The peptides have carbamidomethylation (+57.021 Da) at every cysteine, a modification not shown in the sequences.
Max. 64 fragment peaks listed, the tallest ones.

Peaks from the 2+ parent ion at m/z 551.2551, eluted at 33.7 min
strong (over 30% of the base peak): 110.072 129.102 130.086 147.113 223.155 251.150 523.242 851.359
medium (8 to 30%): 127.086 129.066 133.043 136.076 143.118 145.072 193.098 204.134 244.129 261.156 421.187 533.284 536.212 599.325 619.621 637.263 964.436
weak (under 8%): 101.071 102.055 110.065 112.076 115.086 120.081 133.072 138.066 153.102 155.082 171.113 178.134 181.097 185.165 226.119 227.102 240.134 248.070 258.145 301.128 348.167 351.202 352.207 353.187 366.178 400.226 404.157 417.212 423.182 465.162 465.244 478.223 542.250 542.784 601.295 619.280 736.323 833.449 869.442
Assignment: HIDVTN[Deamidated]CNK
Certainty: 99%
Modified residues: deamidation on N6
Chemical formula: C44H72N14O17S
Precursor mass error: +3.3 ppm
Intensity explained: 63%
Organism: Homo sapiens
Fragment annotation: 110.07 [imm. H] | 129.10 [y1-H2O] | 223.16 [a2] | 147.11 [y1] | 251.15 [b2] | 851.36 [y7] | 130.09 [y1-NH3] | 421.19 [y3] | 964.44 [y8] | 536.21 [y4] | 637.26 [y5] | 261.16 [y2] | 244.13 [y2-NH3] | 133.04 [imm. C(cam)] | 348.17 [b3-H2O] | 465.24 [b4] | 366.18 [b3] | 736.32 [y6] | 404.16 [y3-NH3] | 542.25 [prec-H2O^2+]

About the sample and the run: Organism: Homo sapiens. Recorded for this sample: material: colorectal tissue, microdissected cells (FFPE); clinical group: adenoma. Protease used: trypsin. Fragmented by HCD.